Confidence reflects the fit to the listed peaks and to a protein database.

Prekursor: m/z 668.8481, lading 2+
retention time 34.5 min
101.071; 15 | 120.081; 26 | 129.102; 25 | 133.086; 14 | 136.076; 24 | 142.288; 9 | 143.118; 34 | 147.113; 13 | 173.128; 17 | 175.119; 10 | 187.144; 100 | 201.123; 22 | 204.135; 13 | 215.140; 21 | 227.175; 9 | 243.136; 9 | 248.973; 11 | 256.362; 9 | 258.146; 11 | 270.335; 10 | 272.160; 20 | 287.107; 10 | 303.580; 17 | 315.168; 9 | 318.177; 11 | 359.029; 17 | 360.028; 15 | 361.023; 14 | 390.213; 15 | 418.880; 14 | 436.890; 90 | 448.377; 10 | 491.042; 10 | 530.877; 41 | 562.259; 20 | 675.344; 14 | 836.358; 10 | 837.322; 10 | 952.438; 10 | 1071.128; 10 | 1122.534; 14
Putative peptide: TIGINYLGDWGK, 99%
Modified residues: none
Molecular formula: C62H93N15O18
Calculated monoisotopic mass: 1335.6823 Da
Protein match: arginine--tRNA ligase (H312_00559, A0A059F567)
Position in protein: 148-159
Precursor neutral mass: 1335.682 Da
Residues the ladder does not order: T1-I2, N5-Y6, G8-D9
Annotated peaks: [(147.11, "y1 +K"), (204.14, "y2 +G"), (390.21, "y3 +W"), (562.26, "y5 +GD"), (675.34, "y6 +L"), (952.44, "y8 +NY"), (215.14, "b2 +TI"), (272.16, "b3 +G"), (129.10, "y1-H2O"), (187.14, "a2"), (136.08, "Imm-Y")]

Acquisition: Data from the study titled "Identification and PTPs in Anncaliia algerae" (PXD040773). Derived from Anncaliia algerae. Spores germinated 2 h at 20 °C; polar tubes sonicated and purified by centrifugation; proteins extracted (total SDS/DTT, SDS, or sequential SDS then DTT), trypsin digested; nano-LC C18, Q Exactive HF-X, data-dependent acquisition, Mascot search. Experimental condition: material: purified polar tubes from germinated spores; extract: total extract: 2.5% SDS with 100 mM DTT. Proteolysis: trypsin. Precursors were fragmented using HCD.